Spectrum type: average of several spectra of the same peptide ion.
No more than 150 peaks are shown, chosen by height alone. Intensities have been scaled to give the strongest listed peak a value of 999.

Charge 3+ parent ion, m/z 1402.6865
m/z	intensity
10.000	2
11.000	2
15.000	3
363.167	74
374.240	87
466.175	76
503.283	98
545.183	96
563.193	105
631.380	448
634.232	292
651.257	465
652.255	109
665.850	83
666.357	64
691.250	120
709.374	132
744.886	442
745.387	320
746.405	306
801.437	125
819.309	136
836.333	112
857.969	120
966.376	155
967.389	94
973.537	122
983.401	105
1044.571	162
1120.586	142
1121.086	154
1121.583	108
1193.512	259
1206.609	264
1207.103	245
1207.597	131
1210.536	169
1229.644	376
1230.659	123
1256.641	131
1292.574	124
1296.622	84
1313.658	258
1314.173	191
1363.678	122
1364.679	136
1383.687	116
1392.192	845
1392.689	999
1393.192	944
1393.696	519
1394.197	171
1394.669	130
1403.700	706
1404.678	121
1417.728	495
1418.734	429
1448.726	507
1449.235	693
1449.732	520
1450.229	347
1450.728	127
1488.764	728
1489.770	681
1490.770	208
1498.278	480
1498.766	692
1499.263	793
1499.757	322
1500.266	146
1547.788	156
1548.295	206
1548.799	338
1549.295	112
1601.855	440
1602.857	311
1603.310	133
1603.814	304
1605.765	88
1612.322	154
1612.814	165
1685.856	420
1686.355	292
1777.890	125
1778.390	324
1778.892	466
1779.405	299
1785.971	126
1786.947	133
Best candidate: GC[Carbamidomethyl]FTNAGQFQVVIGTN[Deamidated]VGDYYQALIASTGQAQVDKEQVK (85%); alternatively GC[Carbamidomethyl]FTNAGQFQ[Deamidated]VVIGTNVGDYYQALIASTGQAQVDKEQVK (15%)
Too few site-determining ions to place the modification firmly.
Modifications: carbamidomethylation on C2 and deamidation on N16
Chemical formula: C184H285N49O62S
Theoretical neutral mass: 4205.0375 Da
Cleavages seen: 21 of 38
Source protein: PTS system trehalose-specific EIIBC component (treB, P36672)
Residues: 56-94
Protein's organism: Escherichia coli
Order taken from the database: G1-T4, N5-A6, G7-Q8, Q10-V11, V12-T15, N16-V17, G18-D19, Y20-Q22, G29-Q30, Q32-V33, Q37-K39
Interpreted peaks (top candidate): 1488.764 is y14 | 1489.770 is y14 M+1 | 1417.728 is y13 | 1778.892 is y33(2+) M+1 | 651.257 is b6 | 631.380 is y5 | 744.886 is y14(2+) | 1601.855 is y15 | 1418.734 is y13 M+1 | 1685.856 is y31(2+) | 1229.644 is y11 | 1778.390 is y33(2+) | 745.387 is y14(2+) M+1 | 1602.857 is y15 M+1 | 746.405 is y6 | 1603.814 is y30-NH3(2+) | 1779.405 is y33(2+) M+2 | 634.232 is b6-NH3 | 1686.355 is y31(2+) M+1 | 1206.609 is y22(2+) | 1193.512 is b11-NH3 | 1313.658 is y24(2+) | 1207.103 is y22(2+) M+1 | 1490.770 is y14 M+2 | 1314.173 is y24(2+) M+1 | 1210.536 is b11 | 1612.814 is y30(2+) M+1 | 1044.571 is y9 | 966.376 is b9-NH3 | 1121.086 is y20(2+) M+1 | 1612.322 is y30(2+) | 1120.586 is y20(2+) | 819.309 is b8-NH3 | 1786.947 is y17 M+1 | 1603.310 is y30-H2O(2+) | 709.374 is y13(2+) | 1207.597 is y22(2+) M+2 | 1785.971 is y17 | 801.437 is y15(2+) | 1292.574 is b12-NH3 | 1230.659 is y11 M+1 | 973.537 is y8 | 1404.678 is b13-H2O | 857.969 is y16(2+) | 691.250 is b7-NH3 | 1383.687 is y26-H2O(2+) | 836.333 is b8 | 652.255 is b6 M+1 | 1121.583 is y20(2+) M+2 | 563.193 is b5-NH3 | 983.401 is b9 | 503.283 is y4 | 967.389 is b9-NH3 M+1 | 374.240 is y3 | 665.850 is y12(2+) | 466.175 is b4 | 363.167 is internal FTN | 666.357 is y12(2+) M+1

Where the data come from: The sample was sourced from Escherichia coli. Method used for fragmentation: HCD.